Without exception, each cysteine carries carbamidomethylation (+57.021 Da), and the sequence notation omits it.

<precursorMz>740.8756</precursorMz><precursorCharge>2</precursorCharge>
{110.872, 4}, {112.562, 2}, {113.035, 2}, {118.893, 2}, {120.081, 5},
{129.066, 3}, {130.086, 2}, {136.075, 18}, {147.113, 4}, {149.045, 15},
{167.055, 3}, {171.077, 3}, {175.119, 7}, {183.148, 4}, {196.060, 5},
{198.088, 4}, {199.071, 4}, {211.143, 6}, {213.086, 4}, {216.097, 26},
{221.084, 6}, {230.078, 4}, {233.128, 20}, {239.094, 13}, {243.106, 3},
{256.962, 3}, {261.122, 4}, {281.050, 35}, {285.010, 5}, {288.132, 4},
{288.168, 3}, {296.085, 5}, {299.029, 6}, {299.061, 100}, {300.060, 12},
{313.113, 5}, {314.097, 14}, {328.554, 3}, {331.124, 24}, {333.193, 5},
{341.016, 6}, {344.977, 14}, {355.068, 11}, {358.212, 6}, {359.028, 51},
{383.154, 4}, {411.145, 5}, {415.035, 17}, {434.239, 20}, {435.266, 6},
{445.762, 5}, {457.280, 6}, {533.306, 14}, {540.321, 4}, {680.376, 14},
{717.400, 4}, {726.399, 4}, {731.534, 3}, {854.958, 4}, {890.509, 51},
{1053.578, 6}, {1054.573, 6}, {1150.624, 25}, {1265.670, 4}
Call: TNDPYPLFVTWK (0.99)
Molecular formula: C72H101N15O19 | Calculated monoisotopic mass: 1479.7398 Da | Intensity explained: 41% | Cleavages seen: 9 of 11 | Protein match: AMMECR1-like protein (AMMECR1L, Q6DCA0) | Precursor neutral mass: 1479.737 Da
Fragment annotation: y1 147.113, y2 333.193, y3 434.239, y4 533.306, y5 680.376, y7 890.509, y7(2+) 445.762, y8 1053.578, y9 1150.624, y10 1265.670, b2 216.097, b3 331.124, y1-17 130.086, b2-18 198.088, b2-17 199.071, b3-18 313.113, b3-17 314.097, b4-17 411.145, internal PLF 358.212, internal PLFV 457.280, internal PYPLFV 717.400, imm. F 120.081, imm. Y 136.075, y8+i 1054.573

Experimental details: The sample under study is from Homo sapiens. Fragmented by HCD.